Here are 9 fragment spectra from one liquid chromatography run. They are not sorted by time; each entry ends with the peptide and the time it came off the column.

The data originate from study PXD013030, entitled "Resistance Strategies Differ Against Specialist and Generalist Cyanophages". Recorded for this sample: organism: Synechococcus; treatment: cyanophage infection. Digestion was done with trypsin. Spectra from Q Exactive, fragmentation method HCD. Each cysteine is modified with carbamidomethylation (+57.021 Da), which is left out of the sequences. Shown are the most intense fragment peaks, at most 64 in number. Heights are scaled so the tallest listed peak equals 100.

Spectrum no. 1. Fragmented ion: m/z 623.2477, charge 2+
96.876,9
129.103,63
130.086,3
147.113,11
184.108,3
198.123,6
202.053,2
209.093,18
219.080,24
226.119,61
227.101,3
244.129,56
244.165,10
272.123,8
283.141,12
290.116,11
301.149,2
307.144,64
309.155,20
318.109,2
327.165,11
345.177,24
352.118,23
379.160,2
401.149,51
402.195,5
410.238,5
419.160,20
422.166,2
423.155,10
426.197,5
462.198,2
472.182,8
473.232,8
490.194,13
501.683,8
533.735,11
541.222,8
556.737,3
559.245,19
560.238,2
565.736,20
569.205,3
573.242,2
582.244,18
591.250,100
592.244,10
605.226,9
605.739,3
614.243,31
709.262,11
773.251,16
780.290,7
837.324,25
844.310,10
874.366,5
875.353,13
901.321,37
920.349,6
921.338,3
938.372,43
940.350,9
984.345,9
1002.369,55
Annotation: y_1-H2O at 129.10, y_1-NH3 at 130.09, y_1 at 147.11, b_2-H2O at 226.12, b_2-NH3 at 227.10, b_2 at 244.13, y_2-NH3 at 290.12, y_2 at 307.14, b_3-H2O at 327.17, b_3 at 345.18, b_4 at 402.20, y_3 at 422.17, b_5 at 473.23, y_9^2 at 501.68, y_10-CH4SO^2 at 533.74, y_10-H2O^2 at 556.74, y_10^2 at 565.74, y_4 at 569.21, prec-CH4SO^2 at 591.25, prec-H2O^2 at 614.24, y_6-CH4SO at 709.26, y_8-CH4SO at 837.32, y_7 at 844.31, b_9-CH4SO at 875.35, y_8 at 901.32, b_9-H2O at 921.34, y_9-CH4SO at 938.37, y_9 at 1002.37
Top hit: DKTGAGM[Oxidation]M[Oxidation]DCK
Probability correct: 0.99
RT (min): 41.4

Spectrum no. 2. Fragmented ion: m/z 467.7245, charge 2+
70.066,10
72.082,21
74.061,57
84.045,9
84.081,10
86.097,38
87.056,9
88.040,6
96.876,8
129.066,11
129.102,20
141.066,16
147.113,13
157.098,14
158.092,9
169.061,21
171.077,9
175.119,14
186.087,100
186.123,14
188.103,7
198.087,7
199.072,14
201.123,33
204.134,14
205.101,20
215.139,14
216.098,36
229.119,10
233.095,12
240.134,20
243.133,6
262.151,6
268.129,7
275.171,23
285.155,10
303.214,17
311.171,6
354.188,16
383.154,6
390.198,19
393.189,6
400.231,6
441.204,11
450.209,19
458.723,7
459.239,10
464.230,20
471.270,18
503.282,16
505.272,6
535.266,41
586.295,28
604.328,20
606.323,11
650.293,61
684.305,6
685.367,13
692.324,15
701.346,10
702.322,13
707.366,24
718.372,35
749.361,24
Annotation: Imm-V at 72.08, Imm-N at 87.06, Imm-D at 88.04, a_2 at 158.09, b_2-NH3 at 169.06, y_1 at 175.12, b_2 at 186.09, b_3-NH3 at 268.13, b_3 at 285.16, b_4-NH3 at 383.15, y_3 at 393.19, y_4-CH4SO at 400.23, prec-H2O^2 at 458.72, y_4 at 464.23, y_5-CH4SO at 471.27, y_5 at 535.27, y_6-CH4SO at 586.30, y_6 at 650.29, y_7-CH4SO at 685.37, y_7 at 749.36
Top hit: ANVDAAM[Oxidation]AR
Probability correct: 0.99
Looks chimeric with: TNNTLDAGK, 2+, precursor 467.24. Ions: y_1 at 147.11, y_2 at 204.13, b_2 at 216.10, y_3 at 275.17, y_4 at 390.20, y_5 at 503.28, y_6 at 604.33, y_7 at 718.37
RT (min): 47.7

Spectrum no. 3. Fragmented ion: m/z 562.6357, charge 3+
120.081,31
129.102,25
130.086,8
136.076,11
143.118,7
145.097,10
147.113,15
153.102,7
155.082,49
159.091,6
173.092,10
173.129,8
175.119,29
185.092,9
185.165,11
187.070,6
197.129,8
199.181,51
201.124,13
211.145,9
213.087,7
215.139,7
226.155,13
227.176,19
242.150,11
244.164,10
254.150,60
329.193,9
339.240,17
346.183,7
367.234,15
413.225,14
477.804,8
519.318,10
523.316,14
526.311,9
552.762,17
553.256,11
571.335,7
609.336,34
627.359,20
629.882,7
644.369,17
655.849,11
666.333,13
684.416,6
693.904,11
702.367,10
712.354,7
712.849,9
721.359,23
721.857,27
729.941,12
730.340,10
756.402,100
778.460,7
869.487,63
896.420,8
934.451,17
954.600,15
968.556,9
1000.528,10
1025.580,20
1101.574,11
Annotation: y_1 at 175.12, a_2 at 199.18, b_2 at 227.18, y_3 at 413.23, y_4 at 526.31, y_5 at 627.36, y_11^2 at 666.33, y_12-H2O^2 at 721.36, y_12-NH3^2 at 721.86, y_6 at 756.40, y_7 at 869.49, y_8 at 1000.53, y_9 at 1101.57
Top hit: ILQTETMIETLTHR
Probability correct: 0.99
RT (min): 171.7

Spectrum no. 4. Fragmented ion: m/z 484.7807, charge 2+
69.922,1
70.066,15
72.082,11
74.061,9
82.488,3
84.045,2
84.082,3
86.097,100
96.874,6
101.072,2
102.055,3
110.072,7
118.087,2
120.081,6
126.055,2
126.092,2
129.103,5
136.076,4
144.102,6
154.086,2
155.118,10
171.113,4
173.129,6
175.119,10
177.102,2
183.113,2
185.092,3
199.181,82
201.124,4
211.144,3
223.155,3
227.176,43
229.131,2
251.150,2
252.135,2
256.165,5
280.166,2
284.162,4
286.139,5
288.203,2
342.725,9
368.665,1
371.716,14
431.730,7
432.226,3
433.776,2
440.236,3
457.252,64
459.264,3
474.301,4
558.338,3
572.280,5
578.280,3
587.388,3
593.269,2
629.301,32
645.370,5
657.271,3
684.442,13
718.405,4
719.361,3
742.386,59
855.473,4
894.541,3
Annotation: Imm-P at 70.07, Imm-L/I at 86.10, LG internal at 171.11, y_1 at 175.12, a_2 at 199.18, b_2 at 227.18, y_4^2 at 229.13, LGD internal at 286.14, y_4 at 457.25, y_5 at 572.28, y_6 at 629.30, y_7 at 742.39, y_8 at 855.47
Top hit: LLLGDPNAR
Probability correct: 0.99
RT (min): 103.8

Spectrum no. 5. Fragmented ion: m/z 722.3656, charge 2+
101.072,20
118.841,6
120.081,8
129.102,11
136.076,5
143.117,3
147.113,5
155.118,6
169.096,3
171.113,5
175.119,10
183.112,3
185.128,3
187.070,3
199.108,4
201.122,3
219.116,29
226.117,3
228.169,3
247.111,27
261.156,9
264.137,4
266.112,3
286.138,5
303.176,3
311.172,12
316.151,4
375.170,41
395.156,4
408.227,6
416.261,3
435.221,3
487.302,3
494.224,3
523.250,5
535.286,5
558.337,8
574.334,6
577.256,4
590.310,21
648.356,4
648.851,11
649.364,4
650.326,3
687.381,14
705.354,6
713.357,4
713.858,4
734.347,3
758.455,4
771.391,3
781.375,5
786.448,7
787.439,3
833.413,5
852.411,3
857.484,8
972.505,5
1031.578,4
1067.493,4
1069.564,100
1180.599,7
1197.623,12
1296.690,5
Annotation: Imm-Q at 101.07, AV-CO internal at 143.12, AV internal at 171.11, y_1 at 175.12, b_2-CH4SO at 183.11, AI internal at 185.13, DA internal at 187.07, a_2 at 219.12, QP internal at 226.12, b_2 at 247.11, DAV internal at 286.14, y_2 at 303.18, b_3-CH4SO at 311.17, b_3 at 375.17, b_4-CH4SO at 408.23, y_3 at 416.26, y_4 at 487.30, b_5-CH4SO at 523.25, y_10^2 at 535.29, y_5 at 558.34, y_11-H2O^2 at 590.31, y_12^2 at 648.85, y_6 at 687.38, prec-H2O^2 at 713.36, prec-NH3^2 at 713.86, y_7 at 786.45, y_8 at 857.48, y_9 at 972.51, y_10 at 1069.56, y_11-NH3 at 1180.60, y_11 at 1197.62, y_12 at 1296.69
Top hit: M[Oxidation]VQPDAVEAAIQR
Probability correct: 0.99
RT (min): 125.2

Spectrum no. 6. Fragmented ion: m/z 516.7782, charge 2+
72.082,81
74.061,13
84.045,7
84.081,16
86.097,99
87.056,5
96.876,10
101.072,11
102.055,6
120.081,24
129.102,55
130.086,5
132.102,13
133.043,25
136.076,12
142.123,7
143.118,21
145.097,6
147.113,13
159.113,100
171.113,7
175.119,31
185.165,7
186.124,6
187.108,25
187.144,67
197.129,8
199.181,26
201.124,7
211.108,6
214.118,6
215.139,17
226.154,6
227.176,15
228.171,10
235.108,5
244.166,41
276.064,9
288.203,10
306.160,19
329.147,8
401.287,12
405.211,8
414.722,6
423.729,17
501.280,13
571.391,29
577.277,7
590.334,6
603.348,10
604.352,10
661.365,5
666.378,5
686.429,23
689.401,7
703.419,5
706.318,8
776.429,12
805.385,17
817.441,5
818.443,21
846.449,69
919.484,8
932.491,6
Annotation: Imm-V at 72.08, Imm-L/I at 86.10, Imm-C(cam) at 133.04, GL-CO internal at 143.12, a_2 at 159.11, GL internal at 171.11, y_1 at 175.12, b_2 at 187.11, LI-CO internal at 199.18, LI internal at 227.18, CD internal at 276.06, y_2 at 288.20, y_3 at 401.29, y_7-H2O^2 at 414.72, y_7^2 at 423.73, y_5 at 571.39, y_7 at 846.45
Top hit: SVCDGLIIR
Probability correct: 0.99
RT (min): 119.5

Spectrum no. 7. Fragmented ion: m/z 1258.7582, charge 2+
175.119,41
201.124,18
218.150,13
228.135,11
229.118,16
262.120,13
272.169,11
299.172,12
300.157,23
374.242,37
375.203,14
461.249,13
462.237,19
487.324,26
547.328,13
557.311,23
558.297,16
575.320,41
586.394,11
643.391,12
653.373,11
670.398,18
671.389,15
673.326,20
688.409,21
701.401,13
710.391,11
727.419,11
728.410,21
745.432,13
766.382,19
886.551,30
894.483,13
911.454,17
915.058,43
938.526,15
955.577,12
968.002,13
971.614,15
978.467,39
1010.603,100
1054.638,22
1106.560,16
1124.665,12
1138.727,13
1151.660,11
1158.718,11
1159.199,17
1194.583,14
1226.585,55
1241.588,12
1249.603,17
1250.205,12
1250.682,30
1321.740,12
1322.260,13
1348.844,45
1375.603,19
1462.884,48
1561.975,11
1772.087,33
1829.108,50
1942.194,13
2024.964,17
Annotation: b_2 at 201.12, y_2 at 218.15, NL internal at 228.14, FN internal at 262.12, AQV internal at 299.17, y_4 at 374.24, FNL internal at 375.20, b_4 at 462.24, y_5 at 487.32, a_5 at 547.33, b_5-H2O at 557.31, b_5-NH3 at 558.30, b_5 at 575.32, y_6 at 586.39, b_6-H2O at 670.40, b_6-NH3 at 671.39, b_6 at 688.41, b_7-H2O at 727.42, b_7-NH3 at 728.41, b_7 at 745.43, y_17^2 at 886.55, y_18^2 at 915.06, b_9-NH3 at 938.53, b_9 at 955.58, y_19^2 at 971.61, y_10 at 1010.60, b_10 at 1054.64, b_11-NH3 at 1151.66, y_22^2 at 1158.72, y_13 at 1348.84, y_14 at 1462.88, y_15 at 1561.98, y_17 at 1772.09, y_18 at 1829.11, y_19 at 1942.19
Top hit: TVFNLLGPLVNPLKPQAQVLGVAK
Probability correct: 0.99
RT (min): 225.0

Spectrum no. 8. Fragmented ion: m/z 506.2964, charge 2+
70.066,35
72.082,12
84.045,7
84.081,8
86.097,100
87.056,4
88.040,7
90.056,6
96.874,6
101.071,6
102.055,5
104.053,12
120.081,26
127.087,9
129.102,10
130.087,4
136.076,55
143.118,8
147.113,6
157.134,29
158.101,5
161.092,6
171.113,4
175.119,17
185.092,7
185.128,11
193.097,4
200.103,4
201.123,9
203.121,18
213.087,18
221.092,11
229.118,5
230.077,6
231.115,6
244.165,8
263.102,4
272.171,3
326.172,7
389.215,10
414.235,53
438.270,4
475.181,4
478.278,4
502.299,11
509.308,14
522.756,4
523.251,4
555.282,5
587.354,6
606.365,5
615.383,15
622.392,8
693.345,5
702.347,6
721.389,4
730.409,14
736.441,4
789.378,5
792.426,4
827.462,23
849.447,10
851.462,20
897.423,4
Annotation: Imm-P at 70.07, Imm-V at 72.08, Imm-L/I at 86.10, Imm-D at 88.04, a_2 at 157.13, y_1 at 175.12, PD-CO internal at 185.09, b_2 at 185.13, DL-CO internal at 201.12, PD internal at 213.09, DL internal at 229.12, IPD internal at 326.17, y_3 at 389.22, y_7^2 at 414.24, y_4 at 502.30, y_5 at 615.38, y_6 at 730.41, y_7 at 827.46
Top hit: AIPDLIVDR
Probability correct: 0.99
RT (min): 145.4

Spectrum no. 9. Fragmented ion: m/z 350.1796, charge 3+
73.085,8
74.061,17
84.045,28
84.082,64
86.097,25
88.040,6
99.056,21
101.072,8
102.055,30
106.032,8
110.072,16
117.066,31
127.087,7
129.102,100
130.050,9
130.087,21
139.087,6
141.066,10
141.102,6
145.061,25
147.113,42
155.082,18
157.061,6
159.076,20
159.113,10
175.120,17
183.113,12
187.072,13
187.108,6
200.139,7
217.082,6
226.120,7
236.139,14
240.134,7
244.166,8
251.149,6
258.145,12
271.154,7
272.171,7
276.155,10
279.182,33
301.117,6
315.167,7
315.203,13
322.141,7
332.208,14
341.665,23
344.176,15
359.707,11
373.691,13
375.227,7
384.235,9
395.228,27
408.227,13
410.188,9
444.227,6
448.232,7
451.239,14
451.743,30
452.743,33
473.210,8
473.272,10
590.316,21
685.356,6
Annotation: y_1^2 at 74.06, Imm-E-H2O at 84.05, Imm-K-NH3 at 84.08, Imm-D at 88.04, Imm-Q at 101.07, Imm-E at 102.06, a_2 at 117.07, y_1-H2O at 129.10, y_1-NH3 at 130.09, b_2 at 145.06, y_1 at 147.11, y_2-H2O at 258.15, y_2 at 276.16, DAK internal at 315.17, prec-H2O^3 at 344.18, y_6^2 at 359.71, y_3 at 375.23, y_7^2 at 395.23, y_8-NH3^2 at 444.23, y_8^2 at 452.74, y_5 at 590.32
Top hit: GSDAKSQVEK
Probability correct: 0.99
RT (min): 41.4